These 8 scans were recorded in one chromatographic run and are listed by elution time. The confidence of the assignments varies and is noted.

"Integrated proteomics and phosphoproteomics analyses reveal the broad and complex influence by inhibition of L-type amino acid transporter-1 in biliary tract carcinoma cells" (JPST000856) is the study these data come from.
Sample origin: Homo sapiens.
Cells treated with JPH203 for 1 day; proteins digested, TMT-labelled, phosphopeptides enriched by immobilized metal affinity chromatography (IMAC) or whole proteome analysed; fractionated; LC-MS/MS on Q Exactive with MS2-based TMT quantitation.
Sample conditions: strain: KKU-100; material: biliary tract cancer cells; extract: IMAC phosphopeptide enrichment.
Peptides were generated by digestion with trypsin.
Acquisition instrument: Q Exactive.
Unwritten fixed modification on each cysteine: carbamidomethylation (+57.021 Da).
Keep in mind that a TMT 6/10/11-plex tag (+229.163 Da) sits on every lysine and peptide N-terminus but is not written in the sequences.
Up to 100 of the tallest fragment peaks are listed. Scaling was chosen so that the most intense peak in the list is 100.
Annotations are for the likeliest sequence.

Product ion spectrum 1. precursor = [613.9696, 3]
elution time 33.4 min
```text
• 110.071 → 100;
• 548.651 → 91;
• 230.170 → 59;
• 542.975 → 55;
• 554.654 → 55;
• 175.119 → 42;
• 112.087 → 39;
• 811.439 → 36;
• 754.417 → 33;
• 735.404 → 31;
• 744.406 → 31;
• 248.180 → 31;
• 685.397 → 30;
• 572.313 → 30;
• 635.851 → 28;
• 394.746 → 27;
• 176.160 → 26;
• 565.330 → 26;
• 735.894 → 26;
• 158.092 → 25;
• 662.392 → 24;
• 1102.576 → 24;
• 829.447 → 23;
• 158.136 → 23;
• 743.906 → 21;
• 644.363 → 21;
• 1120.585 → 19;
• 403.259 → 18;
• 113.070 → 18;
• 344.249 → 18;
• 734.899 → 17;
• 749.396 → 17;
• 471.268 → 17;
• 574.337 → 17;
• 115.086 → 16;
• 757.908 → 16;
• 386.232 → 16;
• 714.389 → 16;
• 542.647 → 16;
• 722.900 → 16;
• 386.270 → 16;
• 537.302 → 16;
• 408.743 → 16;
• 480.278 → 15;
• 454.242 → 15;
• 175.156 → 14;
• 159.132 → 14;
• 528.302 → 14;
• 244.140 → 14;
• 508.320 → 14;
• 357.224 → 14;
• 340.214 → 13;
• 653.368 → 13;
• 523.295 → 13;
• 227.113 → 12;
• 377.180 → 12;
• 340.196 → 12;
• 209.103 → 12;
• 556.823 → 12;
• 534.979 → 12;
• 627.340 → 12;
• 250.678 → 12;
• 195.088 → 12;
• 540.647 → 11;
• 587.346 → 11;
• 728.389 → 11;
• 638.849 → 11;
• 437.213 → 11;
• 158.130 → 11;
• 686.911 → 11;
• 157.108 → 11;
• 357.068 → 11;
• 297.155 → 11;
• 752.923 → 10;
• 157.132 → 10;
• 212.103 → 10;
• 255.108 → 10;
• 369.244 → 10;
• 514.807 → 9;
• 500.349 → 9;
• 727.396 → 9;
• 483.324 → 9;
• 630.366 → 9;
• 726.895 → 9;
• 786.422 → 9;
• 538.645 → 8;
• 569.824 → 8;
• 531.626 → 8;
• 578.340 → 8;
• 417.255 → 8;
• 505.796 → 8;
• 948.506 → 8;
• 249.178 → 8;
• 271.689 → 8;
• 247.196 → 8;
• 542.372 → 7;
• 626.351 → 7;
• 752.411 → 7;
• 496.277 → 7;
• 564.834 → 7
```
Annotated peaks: 110.071 [immonium H] | 230.170 [cleaved tag] | 175.119 [y1] | 112.087 [immonium R-NH3] | 685.397 [y6-H3PO4] | 572.313 [y5-H3PO4] | 158.092 [y1-NH3] | 644.363 [b10-H3PO4^2+] | 471.268 [y4-H3PO4] | 386.270 [b1] | 408.743 [b5-NH3^2+] | 480.278 [b7-H3PO4^2+] | 244.140 [y2-H3PO4] | 357.224 [y3-H3PO4] | 340.214 [b4-NH3^2+] | 587.346 [b9-H3PO4^2+] | 157.108 [y1-H2O] | 417.255 [b5^2+] | 271.689 [b2^2+] | 542.372 [b2]
Sequences that fit:
1. RRPGHGS[Phospho]LTNIS[Phospho]R (0.99)
Matched intensity: 27%
Backbone bonds with an ion: 4 of 12
Stretches of unproven order: P3-H5, G6-S12

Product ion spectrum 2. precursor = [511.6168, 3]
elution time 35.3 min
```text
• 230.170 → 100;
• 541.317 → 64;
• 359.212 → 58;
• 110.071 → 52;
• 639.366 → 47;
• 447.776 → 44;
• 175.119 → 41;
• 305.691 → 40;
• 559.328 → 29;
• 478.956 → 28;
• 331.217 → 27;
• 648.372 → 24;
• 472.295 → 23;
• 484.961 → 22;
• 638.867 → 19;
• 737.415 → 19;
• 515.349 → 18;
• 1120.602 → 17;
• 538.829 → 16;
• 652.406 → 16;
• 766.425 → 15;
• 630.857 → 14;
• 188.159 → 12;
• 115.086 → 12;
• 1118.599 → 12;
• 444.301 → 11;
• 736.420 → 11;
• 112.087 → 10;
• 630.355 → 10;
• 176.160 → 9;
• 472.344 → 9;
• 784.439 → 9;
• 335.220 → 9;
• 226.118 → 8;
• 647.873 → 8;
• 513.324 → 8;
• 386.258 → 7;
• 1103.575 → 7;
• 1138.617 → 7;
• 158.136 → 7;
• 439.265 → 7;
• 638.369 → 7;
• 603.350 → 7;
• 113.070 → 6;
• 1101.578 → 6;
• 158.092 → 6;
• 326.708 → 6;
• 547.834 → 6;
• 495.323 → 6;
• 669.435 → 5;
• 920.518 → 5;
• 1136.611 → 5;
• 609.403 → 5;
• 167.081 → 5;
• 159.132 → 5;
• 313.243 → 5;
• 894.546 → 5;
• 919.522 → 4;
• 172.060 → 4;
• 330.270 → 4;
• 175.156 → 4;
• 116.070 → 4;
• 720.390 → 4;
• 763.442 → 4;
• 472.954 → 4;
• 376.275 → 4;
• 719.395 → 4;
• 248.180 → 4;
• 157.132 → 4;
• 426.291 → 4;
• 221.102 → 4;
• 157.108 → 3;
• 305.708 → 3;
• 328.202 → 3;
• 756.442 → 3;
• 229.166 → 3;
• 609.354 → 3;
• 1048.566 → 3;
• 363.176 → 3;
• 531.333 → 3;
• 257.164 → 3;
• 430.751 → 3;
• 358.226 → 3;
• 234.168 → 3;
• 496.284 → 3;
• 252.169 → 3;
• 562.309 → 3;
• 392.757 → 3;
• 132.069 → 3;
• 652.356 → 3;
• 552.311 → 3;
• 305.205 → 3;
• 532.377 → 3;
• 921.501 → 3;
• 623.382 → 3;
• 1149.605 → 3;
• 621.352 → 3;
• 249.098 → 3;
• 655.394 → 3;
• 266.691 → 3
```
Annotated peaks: 230.170 [cleaved tag] | 541.317 [b3-H3PO4] | 359.212 [b1] | 110.071 [immonium H] | 447.776 [y5^2+] | 175.119 [y1] | 478.956 [precursor-H3PO4^3+] | 331.217 [a1] | 472.295 [b2] | 515.349 [y2-NH3] | 538.829 [y7-H3PO4^2+] | 652.406 [y3-NH3] | 766.425 [b5-H3PO4] | 444.301 [a2] | 112.087 [immonium R-NH3] | 335.220 [y3^2+] | 226.118 [internal PQ] | 439.265 [y5-NH3^2+] | 638.369 [b4-H3PO4] | 158.092 [y1-NH3] | 326.708 [y3-NH3^2+] | 495.323 [internal HK] | 669.435 [y3] | 894.546 [y5] | 157.108 [y1-H2O] | 363.176 [internal PQH] | 532.377 [y2] | 623.382 [internal QHK] | 266.691 [y2^2+]
Sequences that fit:
1. ELS[Phospho]PQHKR (0.99)
Matched intensity: 52%
Backbone bonds with an ion: 6 of 7
Stretches of unproven order: P4-Q5

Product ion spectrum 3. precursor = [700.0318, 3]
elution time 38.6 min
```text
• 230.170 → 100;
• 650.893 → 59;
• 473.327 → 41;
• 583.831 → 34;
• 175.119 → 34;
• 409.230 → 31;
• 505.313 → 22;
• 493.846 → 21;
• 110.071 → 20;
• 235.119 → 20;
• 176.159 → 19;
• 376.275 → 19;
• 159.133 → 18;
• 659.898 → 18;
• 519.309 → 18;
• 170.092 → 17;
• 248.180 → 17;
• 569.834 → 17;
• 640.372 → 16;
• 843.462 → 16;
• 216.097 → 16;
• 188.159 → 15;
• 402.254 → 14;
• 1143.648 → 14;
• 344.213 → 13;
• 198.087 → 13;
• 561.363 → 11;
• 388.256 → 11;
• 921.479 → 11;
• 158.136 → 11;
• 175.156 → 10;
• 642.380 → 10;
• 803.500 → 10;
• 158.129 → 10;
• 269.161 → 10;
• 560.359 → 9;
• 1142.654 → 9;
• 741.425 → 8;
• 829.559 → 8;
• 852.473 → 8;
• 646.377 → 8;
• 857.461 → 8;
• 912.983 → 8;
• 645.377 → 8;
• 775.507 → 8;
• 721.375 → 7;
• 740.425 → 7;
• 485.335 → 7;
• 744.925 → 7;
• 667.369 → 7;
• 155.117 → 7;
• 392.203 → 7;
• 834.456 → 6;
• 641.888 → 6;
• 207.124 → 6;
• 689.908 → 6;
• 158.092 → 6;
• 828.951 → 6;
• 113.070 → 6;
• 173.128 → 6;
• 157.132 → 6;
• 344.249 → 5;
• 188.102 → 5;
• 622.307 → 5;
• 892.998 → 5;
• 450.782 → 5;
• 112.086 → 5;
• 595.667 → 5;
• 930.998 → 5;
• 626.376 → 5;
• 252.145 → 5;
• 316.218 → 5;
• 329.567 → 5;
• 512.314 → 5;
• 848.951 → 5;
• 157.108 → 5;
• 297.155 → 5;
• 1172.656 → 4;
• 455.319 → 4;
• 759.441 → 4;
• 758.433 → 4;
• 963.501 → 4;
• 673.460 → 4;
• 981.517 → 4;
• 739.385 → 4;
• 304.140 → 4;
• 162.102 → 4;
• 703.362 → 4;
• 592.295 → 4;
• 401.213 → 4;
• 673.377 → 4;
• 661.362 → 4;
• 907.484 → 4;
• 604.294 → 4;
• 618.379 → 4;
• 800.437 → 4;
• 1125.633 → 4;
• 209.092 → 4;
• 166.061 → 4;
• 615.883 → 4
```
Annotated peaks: 230.170 [cleaved tag] | 583.831 [b6^2+] | 175.119 [y1] | 409.230 [y3] | 110.071 [immonium H] | 519.309 [b5^2+] | 640.372 [b7^2+] | 402.254 [b3^2+] | 803.500 [b3] | 775.507 [a3] | 721.375 [y7-H3PO4] | 667.369 [precursor-H3PO4^3+] | 392.203 [y3-NH3] | 834.456 [y8-H3PO4] | 689.908 [b8^2+] | 158.092 [y1-NH3] | 622.307 [y6-H3PO4] | 450.782 [b4^2+] | 112.086 [immonium R-NH3] | 157.108 [y1-H2O] | 963.501 [y9-H3PO4]
Sequences that fit:
1. SKEPHELVGSS[Phospho]PHR (0.80)
2. SKEPHELVGS[Phospho]SPHR (0.20)

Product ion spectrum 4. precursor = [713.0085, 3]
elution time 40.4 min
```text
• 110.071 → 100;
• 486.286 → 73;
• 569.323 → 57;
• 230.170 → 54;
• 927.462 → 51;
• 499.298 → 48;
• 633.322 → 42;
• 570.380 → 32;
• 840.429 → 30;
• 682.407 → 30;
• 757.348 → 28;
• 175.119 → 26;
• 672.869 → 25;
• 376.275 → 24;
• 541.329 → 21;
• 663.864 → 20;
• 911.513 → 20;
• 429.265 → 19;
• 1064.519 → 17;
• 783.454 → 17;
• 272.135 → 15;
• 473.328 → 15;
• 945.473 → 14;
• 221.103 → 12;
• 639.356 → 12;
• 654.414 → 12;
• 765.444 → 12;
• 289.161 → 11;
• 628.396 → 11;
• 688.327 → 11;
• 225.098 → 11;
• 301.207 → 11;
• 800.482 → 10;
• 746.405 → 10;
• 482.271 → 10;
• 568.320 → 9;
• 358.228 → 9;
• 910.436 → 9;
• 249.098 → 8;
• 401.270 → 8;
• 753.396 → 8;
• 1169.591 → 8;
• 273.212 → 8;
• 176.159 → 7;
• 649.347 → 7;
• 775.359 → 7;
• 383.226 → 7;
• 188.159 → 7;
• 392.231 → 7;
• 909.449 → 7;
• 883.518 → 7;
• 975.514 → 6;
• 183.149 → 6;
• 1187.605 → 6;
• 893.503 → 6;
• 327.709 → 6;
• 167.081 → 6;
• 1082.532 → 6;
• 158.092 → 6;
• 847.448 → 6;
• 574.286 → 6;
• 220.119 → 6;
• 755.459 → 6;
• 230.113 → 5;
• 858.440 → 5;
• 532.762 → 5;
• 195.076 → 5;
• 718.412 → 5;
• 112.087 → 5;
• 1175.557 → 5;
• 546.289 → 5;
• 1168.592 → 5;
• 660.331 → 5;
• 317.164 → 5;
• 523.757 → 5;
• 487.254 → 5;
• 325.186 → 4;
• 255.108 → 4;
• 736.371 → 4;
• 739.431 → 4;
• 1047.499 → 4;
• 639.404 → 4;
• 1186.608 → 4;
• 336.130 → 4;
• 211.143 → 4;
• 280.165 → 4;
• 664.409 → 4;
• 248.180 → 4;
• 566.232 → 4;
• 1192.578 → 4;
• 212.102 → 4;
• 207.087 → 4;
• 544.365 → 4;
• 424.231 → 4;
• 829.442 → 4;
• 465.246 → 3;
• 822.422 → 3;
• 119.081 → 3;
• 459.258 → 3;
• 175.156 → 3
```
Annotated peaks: 110.071 [immonium H] | 486.286 [b4] | 569.323 [b5-CH4SO] | 230.170 [cleaved tag] | 927.462 [y9-H3PO4] | 499.298 [y4] | 633.322 [b5] | 840.429 [y8-H3PO4] | 682.407 [b6-CH4SO] | 175.119 [y1] | 911.513 [b8-CH4SO] | 429.265 [b3] | 1064.519 [y10-H3PO4] | 783.454 [b7-CH4SO] | 272.135 [y2-NH3] | 639.356 [y6-H3PO4] | 289.161 [y2] | 225.098 [internal HS] | 301.207 [b1] | 746.405 [b6] | 482.271 [y4-NH3] | 568.320 [y5-H3PO4] | 358.228 [b2] | 401.270 [a3] | 753.396 [y7-H3PO4] | 273.212 [a1] | 975.514 [b8] | 183.149 [internal PI-CO] | 158.092 [y1-NH3] | 847.448 [b7] | 230.113 [internal TQ] | 532.762 [y10-H3PO4^2+] | 718.412 [a6] | 112.087 [immonium R-NH3] | 325.186 [internal PIN] | 211.143 [internal PI] | 1192.578 [y11-H3PO4] | 212.102 [internal TQ-H2O] | 207.087 [internal HS-H2O] | 829.442 [b7-H2O]
Sequences that fit:
1. AGAGM[Oxidation]ITQHSSNAS[Phospho]PINR (0.99)
Matched intensity: 61%
Backbone bonds with an ion: 11 of 17
Stretches of unproven order: H9-S14, P15-I16

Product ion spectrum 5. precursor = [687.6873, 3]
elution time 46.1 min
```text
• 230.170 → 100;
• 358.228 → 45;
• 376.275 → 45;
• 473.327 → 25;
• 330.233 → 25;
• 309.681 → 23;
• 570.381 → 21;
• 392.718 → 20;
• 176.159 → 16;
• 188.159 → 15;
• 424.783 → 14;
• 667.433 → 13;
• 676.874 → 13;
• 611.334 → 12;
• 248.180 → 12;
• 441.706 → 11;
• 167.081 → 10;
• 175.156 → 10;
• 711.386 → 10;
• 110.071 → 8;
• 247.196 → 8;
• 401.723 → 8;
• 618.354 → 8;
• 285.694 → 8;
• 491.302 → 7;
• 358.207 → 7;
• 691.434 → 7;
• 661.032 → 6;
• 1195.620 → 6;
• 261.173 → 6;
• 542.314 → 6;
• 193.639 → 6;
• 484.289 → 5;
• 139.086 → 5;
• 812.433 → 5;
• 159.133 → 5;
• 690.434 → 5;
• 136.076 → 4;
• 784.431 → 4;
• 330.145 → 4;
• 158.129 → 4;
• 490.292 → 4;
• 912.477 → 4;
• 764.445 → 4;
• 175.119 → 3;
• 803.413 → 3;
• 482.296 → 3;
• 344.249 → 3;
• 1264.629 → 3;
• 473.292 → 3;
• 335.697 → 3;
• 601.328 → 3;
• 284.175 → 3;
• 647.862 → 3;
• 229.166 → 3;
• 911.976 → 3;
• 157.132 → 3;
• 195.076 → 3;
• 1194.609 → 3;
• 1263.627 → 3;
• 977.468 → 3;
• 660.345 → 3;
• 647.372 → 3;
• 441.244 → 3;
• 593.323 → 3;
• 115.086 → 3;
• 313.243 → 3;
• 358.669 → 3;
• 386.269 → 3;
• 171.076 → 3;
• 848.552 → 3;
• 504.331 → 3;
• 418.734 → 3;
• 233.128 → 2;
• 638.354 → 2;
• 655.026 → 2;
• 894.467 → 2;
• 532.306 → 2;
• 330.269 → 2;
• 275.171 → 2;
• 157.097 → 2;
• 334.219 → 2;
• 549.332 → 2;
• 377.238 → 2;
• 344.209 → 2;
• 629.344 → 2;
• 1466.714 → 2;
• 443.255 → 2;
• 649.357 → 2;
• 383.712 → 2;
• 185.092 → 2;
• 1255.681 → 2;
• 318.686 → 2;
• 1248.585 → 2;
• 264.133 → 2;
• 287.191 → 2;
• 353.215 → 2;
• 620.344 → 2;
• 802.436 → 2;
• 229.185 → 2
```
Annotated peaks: 230.170 [cleaved tag] | 358.228 [b1] | 376.275 [y1] | 330.233 [a1] | 424.783 [y3^2+] | 676.874 [y7^2+] | 611.334 [b4-H3PO4] | 711.386 [y8-H3PO4^2+] | 491.302 [y2] | 542.314 [b3] | 136.076 [immonium Y] | 482.296 [y4^2+] | 473.292 [y2-H2O] | 977.468 [internal PYEDKD] | 848.552 [y3] | 655.026 [precursor-H3PO4^3+] | 1255.681 [y6]
Sequences that fit:
1. QPSS[Phospho]PYEDKDK (0.98)
Matched intensity: 41%
Backbone bonds with an ion: 8 of 10
Stretches of unproven order: P2-S3, Y6-E7

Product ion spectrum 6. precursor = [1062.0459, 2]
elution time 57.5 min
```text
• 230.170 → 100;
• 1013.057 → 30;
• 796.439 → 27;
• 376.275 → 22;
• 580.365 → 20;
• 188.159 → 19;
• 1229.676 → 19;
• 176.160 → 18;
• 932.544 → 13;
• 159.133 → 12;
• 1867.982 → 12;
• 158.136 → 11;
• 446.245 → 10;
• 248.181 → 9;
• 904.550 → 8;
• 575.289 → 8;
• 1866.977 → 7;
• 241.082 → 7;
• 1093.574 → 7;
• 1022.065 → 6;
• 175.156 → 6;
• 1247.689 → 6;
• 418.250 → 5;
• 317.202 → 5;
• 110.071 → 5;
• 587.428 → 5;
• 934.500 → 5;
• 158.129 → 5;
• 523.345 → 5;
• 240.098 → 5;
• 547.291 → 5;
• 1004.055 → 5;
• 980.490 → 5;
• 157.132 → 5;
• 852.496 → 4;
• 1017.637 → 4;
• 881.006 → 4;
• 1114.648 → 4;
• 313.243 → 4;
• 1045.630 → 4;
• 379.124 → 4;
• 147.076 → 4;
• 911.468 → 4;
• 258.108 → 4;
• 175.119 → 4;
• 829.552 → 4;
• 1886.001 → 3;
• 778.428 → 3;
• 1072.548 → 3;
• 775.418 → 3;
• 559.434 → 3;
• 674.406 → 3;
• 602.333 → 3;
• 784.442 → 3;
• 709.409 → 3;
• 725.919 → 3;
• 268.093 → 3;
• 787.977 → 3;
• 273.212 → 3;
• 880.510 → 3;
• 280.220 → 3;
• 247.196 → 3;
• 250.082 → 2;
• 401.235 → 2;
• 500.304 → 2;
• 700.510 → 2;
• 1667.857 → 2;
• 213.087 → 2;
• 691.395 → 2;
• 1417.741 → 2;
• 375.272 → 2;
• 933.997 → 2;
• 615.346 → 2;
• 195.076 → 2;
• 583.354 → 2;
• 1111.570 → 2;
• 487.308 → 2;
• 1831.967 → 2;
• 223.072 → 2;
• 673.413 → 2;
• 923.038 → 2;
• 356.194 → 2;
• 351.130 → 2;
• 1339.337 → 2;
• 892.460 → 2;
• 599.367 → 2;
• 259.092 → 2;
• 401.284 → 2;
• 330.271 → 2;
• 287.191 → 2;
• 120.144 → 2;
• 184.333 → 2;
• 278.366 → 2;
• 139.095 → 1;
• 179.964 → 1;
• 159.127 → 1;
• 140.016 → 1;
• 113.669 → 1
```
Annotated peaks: 230.170 [cleaved tag] | 1013.057 [precursor-H3PO4^2+] | 796.439 [y5] | 376.275 [y1] | 580.365 [y3] | 1229.676 [b7-H3PO4] | 932.544 [b4] | 446.245 [b2] | 904.550 [a4] | 575.289 [b3] | 1093.574 [y8-H3PO4] | 418.250 [a2] | 317.202 [b1] | 523.345 [y2] | 547.291 [a3] | 980.490 [y7-H3PO4] | 1017.637 [a5] | 1114.648 [b6-H3PO4] | 1045.630 [b5] | 911.468 [y6] | 778.428 [y5-H2O] | 709.409 [y4] | 725.919 [y9-H3PO4^2+] | 691.395 [y4-H2O] | 615.346 [b7-H3PO4^2+]
Sequences that fit:
1. SEEKIS[Phospho]DSEGFK (0.99)
Matched intensity: 53%
Backbone bonds with an ion: 11 of 11
Stretches of unproven order: none

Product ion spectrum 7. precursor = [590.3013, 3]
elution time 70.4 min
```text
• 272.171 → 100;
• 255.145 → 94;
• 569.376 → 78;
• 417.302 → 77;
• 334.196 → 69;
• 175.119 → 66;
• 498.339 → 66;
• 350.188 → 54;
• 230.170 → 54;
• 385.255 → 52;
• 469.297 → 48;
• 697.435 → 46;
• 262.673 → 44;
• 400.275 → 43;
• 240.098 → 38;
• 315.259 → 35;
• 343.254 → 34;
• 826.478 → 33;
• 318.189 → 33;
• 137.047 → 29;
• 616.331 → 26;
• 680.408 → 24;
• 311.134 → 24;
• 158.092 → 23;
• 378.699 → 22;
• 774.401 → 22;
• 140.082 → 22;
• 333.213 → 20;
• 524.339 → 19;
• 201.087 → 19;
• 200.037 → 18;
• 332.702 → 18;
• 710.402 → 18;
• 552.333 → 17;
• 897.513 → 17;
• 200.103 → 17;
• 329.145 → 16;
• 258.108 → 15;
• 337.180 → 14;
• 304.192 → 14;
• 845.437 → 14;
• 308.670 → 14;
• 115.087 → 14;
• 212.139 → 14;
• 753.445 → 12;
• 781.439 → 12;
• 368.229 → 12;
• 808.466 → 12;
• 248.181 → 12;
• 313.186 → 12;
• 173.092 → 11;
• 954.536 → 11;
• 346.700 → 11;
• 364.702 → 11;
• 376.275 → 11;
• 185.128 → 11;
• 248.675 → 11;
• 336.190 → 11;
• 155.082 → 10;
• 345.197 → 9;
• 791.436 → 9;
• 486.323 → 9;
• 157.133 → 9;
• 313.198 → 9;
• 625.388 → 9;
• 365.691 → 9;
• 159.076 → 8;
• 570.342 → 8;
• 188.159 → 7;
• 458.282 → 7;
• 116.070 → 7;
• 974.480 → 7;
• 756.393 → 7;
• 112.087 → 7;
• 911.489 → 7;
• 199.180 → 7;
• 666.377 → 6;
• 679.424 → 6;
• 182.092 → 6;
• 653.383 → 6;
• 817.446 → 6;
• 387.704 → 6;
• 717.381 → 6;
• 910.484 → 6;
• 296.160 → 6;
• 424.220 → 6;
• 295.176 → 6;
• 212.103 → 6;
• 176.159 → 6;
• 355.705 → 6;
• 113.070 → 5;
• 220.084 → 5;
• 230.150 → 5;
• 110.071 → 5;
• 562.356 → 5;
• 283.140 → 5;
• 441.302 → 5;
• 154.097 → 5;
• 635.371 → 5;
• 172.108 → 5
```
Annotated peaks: 272.171 [y2] | 255.145 [y2-NH3] | 569.376 [y5] | 175.119 [y1] | 498.339 [y4] | 230.170 [cleaved tag] | 385.255 [y3] | 469.297 [b3-H3PO4] | 697.435 [y6] | 400.275 [b2] | 240.098 [internal EQ-H2O] | 315.259 [a1] | 343.254 [b1] | 826.478 [y7] | 616.331 [b4-H3PO4] | 680.408 [y6-NH3] | 311.134 [internal AEQ-H2O] | 158.092 [y1-NH3] | 774.401 [b6-H3PO4] | 201.087 [internal AE] | 897.513 [y8] | 200.103 [internal QA] | 329.145 [internal AEQ] | 258.108 [internal EQ] | 845.437 [b7-H3PO4] | 368.229 [y3-NH3] | 808.466 [y7-H2O] | 313.186 [internal QAL] | 173.092 [internal AE-CO] | 954.536 [y9] | 185.128 [internal AL] | 157.133 [internal AL-CO] | 159.076 [internal TG] | 974.480 [b8-H3PO4] | 112.087 [immonium R-NH3] | 717.381 [b5-H3PO4] | 172.108 [internal QA-CO]
Sequences that fit:
1. IGS[Phospho]M[Oxidation]TGAEQALLPR (0.95)
Matched intensity: 56%
Backbone bonds with an ion: 11 of 13
Stretches of unproven order: S3-T5

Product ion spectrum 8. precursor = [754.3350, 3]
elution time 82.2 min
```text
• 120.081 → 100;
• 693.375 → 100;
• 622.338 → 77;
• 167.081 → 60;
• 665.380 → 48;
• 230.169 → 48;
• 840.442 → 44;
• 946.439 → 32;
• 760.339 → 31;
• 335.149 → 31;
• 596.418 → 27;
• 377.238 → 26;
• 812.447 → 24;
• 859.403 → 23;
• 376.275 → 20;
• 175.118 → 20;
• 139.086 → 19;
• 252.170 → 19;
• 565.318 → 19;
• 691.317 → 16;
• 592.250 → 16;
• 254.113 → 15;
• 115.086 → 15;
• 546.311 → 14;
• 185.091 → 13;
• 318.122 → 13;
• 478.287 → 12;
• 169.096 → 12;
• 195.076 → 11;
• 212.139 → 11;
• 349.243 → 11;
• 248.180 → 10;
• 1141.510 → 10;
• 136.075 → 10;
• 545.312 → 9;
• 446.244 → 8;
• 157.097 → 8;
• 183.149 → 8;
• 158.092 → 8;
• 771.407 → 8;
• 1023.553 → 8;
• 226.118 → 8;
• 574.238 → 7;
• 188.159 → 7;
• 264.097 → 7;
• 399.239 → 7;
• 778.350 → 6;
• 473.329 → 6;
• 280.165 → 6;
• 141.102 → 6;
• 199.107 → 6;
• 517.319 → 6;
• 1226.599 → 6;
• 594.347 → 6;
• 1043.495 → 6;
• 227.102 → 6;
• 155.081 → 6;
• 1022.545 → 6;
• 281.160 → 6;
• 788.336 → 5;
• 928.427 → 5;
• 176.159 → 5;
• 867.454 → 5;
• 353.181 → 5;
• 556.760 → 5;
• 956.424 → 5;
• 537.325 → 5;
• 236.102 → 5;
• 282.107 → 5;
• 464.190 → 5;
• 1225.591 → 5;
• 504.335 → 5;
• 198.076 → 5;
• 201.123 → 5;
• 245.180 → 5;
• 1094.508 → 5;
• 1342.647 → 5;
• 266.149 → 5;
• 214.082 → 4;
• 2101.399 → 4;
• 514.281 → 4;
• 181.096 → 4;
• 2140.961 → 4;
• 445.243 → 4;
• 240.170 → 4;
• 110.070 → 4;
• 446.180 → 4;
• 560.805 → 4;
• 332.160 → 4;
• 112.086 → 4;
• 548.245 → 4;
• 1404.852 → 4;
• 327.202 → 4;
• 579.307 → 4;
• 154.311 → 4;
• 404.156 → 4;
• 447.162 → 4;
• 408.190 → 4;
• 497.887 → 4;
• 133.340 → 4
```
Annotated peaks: 120.081 [immonium F] | 693.375 [b5] | 622.338 [b4] | 167.081 [internal PS-H2O] | 665.380 [a5] | 230.169 [cleaved tag] | 840.442 [b6] | 946.439 [y8-H3PO4] | 760.339 [y6-H3PO4] | 335.149 [y2] | 377.238 [b1] | 812.447 [a6] | 859.403 [y7-H3PO4] | 175.118 [y1] | 565.318 [b3] | 691.317 [y5] | 592.250 [y4] | 185.091 [internal PS] | 318.122 [y2-NH3] | 478.287 [b2] | 349.243 [a1] | 157.097 [internal PS-CO] | 158.092 [y1-NH3] | 574.238 [y4-H2O] | 594.347 [a4] | 1043.495 [y9-H3PO4] | 1022.545 [b8-H3PO4] | 537.325 [a3] | 464.190 [y3] | 446.180 [y3-H2O] | 112.086 [immonium R-NH3] | 447.162 [y3-NH3]
Sequences that fit:
1. FTSGAFLS[Phospho]PSVS[Phospho]VQECR (0.90)
2. FTSGAFLS[Phospho]PS[Phospho]VSVQECR (0.10)
Matched intensity: 63%
Backbone bonds with an ion: 11 of 16
Stretches of unproven order: L7-S12